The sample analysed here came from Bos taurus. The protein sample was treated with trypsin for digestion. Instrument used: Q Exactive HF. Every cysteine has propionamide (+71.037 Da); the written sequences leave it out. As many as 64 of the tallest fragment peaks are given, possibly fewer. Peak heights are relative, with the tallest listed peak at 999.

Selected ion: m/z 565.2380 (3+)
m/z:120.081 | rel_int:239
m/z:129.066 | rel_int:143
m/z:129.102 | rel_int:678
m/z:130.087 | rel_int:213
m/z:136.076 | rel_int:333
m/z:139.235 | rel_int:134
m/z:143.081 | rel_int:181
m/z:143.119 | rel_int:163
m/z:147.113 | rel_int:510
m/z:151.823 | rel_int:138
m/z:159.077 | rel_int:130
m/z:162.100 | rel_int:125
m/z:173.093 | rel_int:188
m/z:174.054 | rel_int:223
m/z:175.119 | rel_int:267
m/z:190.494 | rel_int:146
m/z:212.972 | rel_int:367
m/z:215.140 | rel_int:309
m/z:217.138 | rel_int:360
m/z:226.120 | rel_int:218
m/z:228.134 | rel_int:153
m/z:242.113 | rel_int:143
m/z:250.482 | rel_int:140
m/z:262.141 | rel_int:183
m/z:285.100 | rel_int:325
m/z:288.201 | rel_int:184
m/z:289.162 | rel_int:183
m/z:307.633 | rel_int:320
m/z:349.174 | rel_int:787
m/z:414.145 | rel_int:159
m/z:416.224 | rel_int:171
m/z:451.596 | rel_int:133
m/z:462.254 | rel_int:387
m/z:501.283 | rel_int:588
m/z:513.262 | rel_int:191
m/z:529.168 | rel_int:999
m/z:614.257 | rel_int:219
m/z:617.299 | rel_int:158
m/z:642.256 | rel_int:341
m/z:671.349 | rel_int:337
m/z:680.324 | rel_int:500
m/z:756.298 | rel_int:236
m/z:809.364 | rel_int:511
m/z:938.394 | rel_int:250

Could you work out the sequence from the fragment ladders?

The precursor m/z of 565.2380 at charge 3+ translates to a neutral mass of 1692.692 Da.

y ions, from the C-terminus, starting at water plus a proton (19.018):
y1 147.113: +128.095 = K
y2 262.141: +115.028 = D
y3 349.174: +87.033 = S
y4 462.254: +113.080 = L/I
y? 680.324: +218.070 = a gap, perhaps A + M(+15.99), or M + S
y? 809.364: +129.040 = E
y? 938.394: +129.030 = E
Mass difference, last y ion to MH+: 755.31 = a gap (residues unknown)

b series read N-terminus first; origin at a proton (1.007):
b2 285.100: +284.093 = a gap, perhaps H + M(+15.99)
b3 414.145: +129.045 = E
b4 529.168: +115.023 = D
b5 642.256: +113.088 = L/I
b6 756.298: +114.042 = N

That gives [gap 284.093]EDLNEE[gap 218.070]LSDK; these steps do not settle the rest. Leu and Ile weigh the same, so both are written L.

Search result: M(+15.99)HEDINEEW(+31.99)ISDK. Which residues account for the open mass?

The gap of 284.093 is M(+15.99)H, calculated 284.094.
The gap of 218.070 is W(+31.99), calculated 218.069.
Its calculated mass is 1692.694 Da, and the precursor gives 1692.692.

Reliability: 0.85
Fragment annotation: 147.11 y1 | 262.14 y2 | 349.17 y3 | 462.25 y4 | 680.32 y5 | 809.36 y6 | 938.39 y7 | 285.10 b2 | 414.15 b3 | 529.17 b4 | 642.26 b5 | 756.30 b6 | 129.10 y1-H2O | 130.09 y1-NH3 | 614.26 a5 | 228.13 internal IN